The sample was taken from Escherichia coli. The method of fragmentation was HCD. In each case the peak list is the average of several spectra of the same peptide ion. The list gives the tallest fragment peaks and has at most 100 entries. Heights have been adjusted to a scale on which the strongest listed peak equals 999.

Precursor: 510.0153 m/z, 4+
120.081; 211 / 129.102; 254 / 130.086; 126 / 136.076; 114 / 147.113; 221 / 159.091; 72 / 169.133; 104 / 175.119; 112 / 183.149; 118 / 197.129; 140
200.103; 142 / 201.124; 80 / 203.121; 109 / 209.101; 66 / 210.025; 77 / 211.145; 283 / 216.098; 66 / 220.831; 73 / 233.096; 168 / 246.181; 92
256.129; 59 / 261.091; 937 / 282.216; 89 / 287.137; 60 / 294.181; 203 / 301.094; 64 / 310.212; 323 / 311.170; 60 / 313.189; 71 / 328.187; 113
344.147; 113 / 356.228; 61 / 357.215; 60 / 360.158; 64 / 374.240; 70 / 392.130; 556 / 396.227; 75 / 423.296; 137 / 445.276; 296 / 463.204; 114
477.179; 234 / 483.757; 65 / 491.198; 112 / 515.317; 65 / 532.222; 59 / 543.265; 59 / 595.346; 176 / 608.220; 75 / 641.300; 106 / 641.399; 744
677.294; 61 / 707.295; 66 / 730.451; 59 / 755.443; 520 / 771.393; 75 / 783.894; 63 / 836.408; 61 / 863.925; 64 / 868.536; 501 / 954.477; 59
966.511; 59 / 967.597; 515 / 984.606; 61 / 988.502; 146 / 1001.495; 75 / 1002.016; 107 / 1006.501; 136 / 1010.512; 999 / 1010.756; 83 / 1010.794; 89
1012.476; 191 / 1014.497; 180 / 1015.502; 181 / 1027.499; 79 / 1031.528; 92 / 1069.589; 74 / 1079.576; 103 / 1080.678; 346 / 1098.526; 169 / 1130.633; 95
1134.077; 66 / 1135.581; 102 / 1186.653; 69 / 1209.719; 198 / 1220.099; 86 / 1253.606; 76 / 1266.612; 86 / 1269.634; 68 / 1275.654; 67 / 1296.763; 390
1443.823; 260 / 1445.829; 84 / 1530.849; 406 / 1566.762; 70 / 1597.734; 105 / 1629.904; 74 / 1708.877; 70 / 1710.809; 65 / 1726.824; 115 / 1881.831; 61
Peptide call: MEM[Oxidation]VSFSELVLNPVAQVK
Confidence: 98%
Formula: C90H149N21O28S2
Calculated monoisotopic mass: 2036.0322 Da
Backbone bonds with an ion: 13 of 17
Organism: Escherichia coli
Residues the ladder does not order: M1-E2, M3-V4, V10-L11, P13-V14
Peak identities:
- 120.081: F immonium
- 129.102: y1-H2O
- 130.086: y1-NH3
- 147.113: y1
- 233.096: a2
- 246.181: y2
- 261.091: b2
- 311.170: int. NPV
- 356.228: y3-H2O
- 357.215: y3-NH3
- 374.240: y3
- 396.227: int. PVAQ
- 445.276: y4
- 641.399: y6
- 677.294: b6-CH4SO
- 755.443: y7
- 967.597: y9
- 1080.678: y10
- 1209.719: y11
- 1296.763: y12
- 1443.823: y13
- 1530.849: y14